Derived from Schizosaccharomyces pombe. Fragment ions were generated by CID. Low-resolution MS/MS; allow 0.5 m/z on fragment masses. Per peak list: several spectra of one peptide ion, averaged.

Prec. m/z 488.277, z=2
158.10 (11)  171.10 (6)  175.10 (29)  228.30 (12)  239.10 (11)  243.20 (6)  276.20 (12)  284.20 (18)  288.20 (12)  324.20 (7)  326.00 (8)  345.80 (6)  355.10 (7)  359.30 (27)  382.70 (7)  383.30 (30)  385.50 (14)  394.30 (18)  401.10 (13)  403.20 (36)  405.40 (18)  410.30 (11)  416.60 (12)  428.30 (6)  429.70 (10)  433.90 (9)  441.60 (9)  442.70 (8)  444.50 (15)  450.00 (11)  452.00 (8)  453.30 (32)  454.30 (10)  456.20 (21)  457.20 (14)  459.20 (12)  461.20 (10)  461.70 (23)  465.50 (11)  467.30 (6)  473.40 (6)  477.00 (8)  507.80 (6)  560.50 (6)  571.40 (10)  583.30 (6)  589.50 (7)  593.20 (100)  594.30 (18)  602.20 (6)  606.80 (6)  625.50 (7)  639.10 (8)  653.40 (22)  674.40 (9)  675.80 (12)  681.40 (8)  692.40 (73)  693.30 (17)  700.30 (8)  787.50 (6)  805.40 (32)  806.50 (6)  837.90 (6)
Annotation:
* 175.10 = y1
* 276.20 = y2
* 593.20 = y5
* 692.40 = y6
* 805.40 = y7
* 403.20 = y7²⁺
* 171.10 = b2
* 284.20 = b3
* 383.30 = b4
* 571.40 = b6
* 700.30 = b7
* 158.10 = y1-NH3
* 674.40 = y6-H2O
* 787.50 = y7-H2O
* 594.30 = y5 13C
* 693.30 = y6 13C
* 806.50 = y7 13C
Best match: GIIVTSETR (prob. 99%)
PTMs: none
Share of listed intensity explained: 45%
Protein match: Probable ribonuclease P protein subunit 3 (SPAC3A12.04c, P87120)
Residues: 172-180
Protein's organism: Schizosaccharomyces pombe